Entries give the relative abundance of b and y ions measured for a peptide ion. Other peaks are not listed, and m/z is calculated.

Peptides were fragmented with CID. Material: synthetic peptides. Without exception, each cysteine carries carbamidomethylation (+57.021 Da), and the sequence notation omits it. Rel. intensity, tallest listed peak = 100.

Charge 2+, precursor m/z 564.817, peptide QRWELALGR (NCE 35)
175.119 15 y1
232.140 13 y2
285.167 21 b2
300.648 1 b4++
345.224 18 y3
357.190 2 b5++
392.709 2 b6++
416.262 37 y4
449.251 2 b7++
471.246 11 b3
477.761 4 b8++
500.788 16 y8++
529.346 100 y5
600.289 43 b4
658.388 25 y6
713.373 12 b5
784.410 23 b6
844.468 84 y7
897.494 26 b7
954.516 26 b8
1000.569 1 y8

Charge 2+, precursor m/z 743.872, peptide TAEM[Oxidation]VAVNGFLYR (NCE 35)
302.135 5 b3
338.182 27 y2
385.203 8 y6++
449.170 9 b4
451.266 32 y3
470.256 4 y8++
548.238 28 b5
598.335 27 y4
619.276 35 b6
655.356 51 y5
657.829 36 y11++
693.348 19 y12++
718.344 58 b7
769.399 98 y6
832.387 14 b8
868.468 62 y7
889.408 8 b9
939.505 100 y8
1036.477 19 b10
1038.573 25 y9
1149.561 24 b11
1185.609 13 y10
1312.624 24 b12
1385.688 1 y12

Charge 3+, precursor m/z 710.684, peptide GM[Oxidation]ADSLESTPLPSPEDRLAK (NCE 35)
205.064 5 b2
218.150 1 y2
244.171 1 y4++
276.101 9 b3
301.685 1 y5++
331.234 1 y3
366.206 1 y6++
391.128 9 b4
414.732 5 y7++
458.248 3 y8++
478.160 7 b5
487.335 4 y4
506.775 19 y9++
563.317 3 y10++
591.244 19 b6
602.362 4 y5
611.843 61 y11++
662.367 29 y12++
720.287 5 b7
731.405 1 y6
770.404 98 y14++
807.319 5 b8
826.946 44 y15++
828.457 11 y7
870.462 78 y16++
900.409 1 b17++
908.367 6 b9
915.489 3 y8
927.976 100 y17++
956.951 4 b18++
992.470 3 b19++
1005.419 1 b10
1012.542 13 y9
1118.503 5 b11
1125.626 1 y10
1215.556 1 b12
1222.679 1 y11
1302.588 1 b13
1323.727 1 y12
1410.759 1 y13

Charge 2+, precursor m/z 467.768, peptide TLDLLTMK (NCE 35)
147.113 1 y1
215.139 21 b2
278.153 1 y2
303.188 1 y5++
330.166 5 b3
360.702 1 y6++
379.201 6 y3
417.244 1 y7++
443.250 2 b4
492.285 5 y4
556.334 2 b5
605.369 7 y5
657.382 1 b6
720.396 100 y6
788.422 1 b7
833.480 1 y7

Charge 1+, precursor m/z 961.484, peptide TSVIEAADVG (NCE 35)
288.155 1 b3
290.135 1 y3
361.172 1 y4
401.239 1 b4
432.209 1 y5
530.282 1 b5
561.251 2 y6
601.319 3 b6
672.356 6 b7
674.336 1 y7
773.404 5 y8
787.383 27 b8
860.436 1 y9
886.452 100 b9

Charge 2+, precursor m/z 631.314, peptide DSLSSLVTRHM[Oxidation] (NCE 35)
203.066 3 b2
303.112 22 y2
316.150 6 b3
330.168 2 y5++
386.710 4 y6++
403.182 10 b4
430.226 8 y7++
459.213 26 y3
473.742 38 y8++
480.261 7 b9++
490.214 4 b5
530.284 20 y9++
548.791 42 b10++
560.261 100 y4
573.800 51 y10++
603.298 17 b6
659.329 93 y5
702.367 9 b7
772.413 40 y6
803.415 4 b8
859.445 48 y7
946.477 43 y8
959.516 58 b9
1059.562 2 y9
1096.575 22 b10

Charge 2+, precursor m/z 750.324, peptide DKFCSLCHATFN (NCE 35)
244.129 5 b2
280.129 12 y2
375.155 1 y6++
376.176 1 b6++
381.177 5 y3
391.198 10 b3
452.214 7 y4
456.191 1 b7++
475.213 1 y8++
524.721 7 b8++
551.228 11 b4
555.229 2 y9++
560.239 17 b9++
589.273 26 y5
610.763 53 b10++
628.763 6 y10++
638.260 6 b5
684.297 100 b11++
692.810 52 y11++
751.344 1 b6
862.388 10 y7
911.375 15 b7
949.420 23 y8
1048.434 24 b8
1109.450 20 y9
1119.471 36 b9
1220.519 28 b10
1256.519 26 y10
1367.587 3 b11
1384.614 1 y11

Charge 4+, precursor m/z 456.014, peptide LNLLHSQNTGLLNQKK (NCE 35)
138.108 1 y2++
147.113 1 y1
173.108 1 y4+++
202.137 1 y3++
210.803 2 y5+++
228.134 9 b2
259.158 1 y4++
267.504 1 y7+++
275.208 1 y2
296.184 6 b5++
301.187 1 y8+++
315.700 2 y5++
339.700 1 b6++
341.218 4 b3
372.242 1 y6++
400.753 9 y7++
403.730 1 b7++
410.898 2 y11+++
451.277 1 y8++
456.585 1 y12+++
460.751 1 b8++
494.279 30 y13+++
508.298 5 y9++
517.309 3 y4
531.974 100 y14+++
539.786 2 b10++
569.988 82 y15+++
572.328 1 y10++
591.361 2 b5
596.328 1 b11++
615.844 7 y11++
630.393 3 y5
678.393 1 b6
684.373 3 y12++
740.915 2 y13++
743.477 1 y6
773.920 1 b14++
797.457 1 y14++
800.499 1 y7
806.452 1 b7
854.479 1 y15++
1015.589 1 y9
1078.564 1 b10

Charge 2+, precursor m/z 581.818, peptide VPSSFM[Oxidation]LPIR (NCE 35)
175.119 1 y1
197.128 2 b2
284.160 1 b3
288.203 1 y2
323.191 1 y5++
371.193 1 b4
385.256 7 y3
396.725 2 y6++
440.241 1 y7++
483.758 3 y8++
498.340 4 y4
518.261 2 b5
532.284 100 y9++
645.375 7 y5
665.296 1 b6
778.380 3 b7
792.444 6 y6
875.433 1 b8
879.476 6 y7
966.508 20 y8
988.517 2 b9
1063.560 2 y9

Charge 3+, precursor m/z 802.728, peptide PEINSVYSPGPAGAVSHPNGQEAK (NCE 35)
227.103 2 b2
340.187 8 b3
347.193 1 y3
372.188 1 y7++
440.717 1 y8++
454.230 7 b4
475.251 2 y4
484.233 2 y9++
532.273 2 y5
541.262 4 b5
569.286 1 y11++
597.797 2 y12++
633.315 1 y13++
640.330 7 b6
646.315 2 y6
681.842 5 y14++
710.352 9 y15++
743.368 15 y7
758.879 75 y16++
832.407 1 b17++
880.427 4 y8
880.934 4 b18++
883.926 100 y18++
890.425 4 b8
933.461 23 y19++
937.955 1 b19++
966.466 1 b20++
967.459 10 y9
976.977 21 y20++
987.478 1 b9
1030.495 1 b21++
1033.998 32 y21++
1044.500 1 b10
1066.528 4 y10
1095.016 6 b22++
1137.565 1 y11
1141.552 1 b11
1155.062 2 y23++
1194.586 3 y12
1212.589 1 b12
1265.623 1 y13
1269.611 1 b13
1340.648 1 b14
1362.676 1 y14
1419.698 1 y15
1439.717 1 b15
1516.750 1 y16
1526.749 1 b16
1603.782 1 y17
1663.807 1 b17

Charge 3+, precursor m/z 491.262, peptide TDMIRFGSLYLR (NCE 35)
175.119 1 y1
217.082 16 b2
226.137 1 y3++
282.679 1 y4++
288.203 2 y2
309.157 1 b5++
326.195 3 y5++
348.122 4 b3
354.706 1 y6++
382.692 1 b6++
411.202 1 b7++
428.240 1 y7++
451.266 13 y3
454.718 3 b8++
461.206 2 b4
506.290 1 y8++
562.832 26 y9++
564.350 5 y4
592.792 1 b10++
617.308 1 b5
628.353 100 y10++
649.334 1 b11++
651.382 3 y5
685.866 12 y11++
708.404 2 y6
764.376 1 b6
821.397 1 b7
855.472 1 y7
908.429 1 b8
1021.514 1 b9
1184.577 1 b10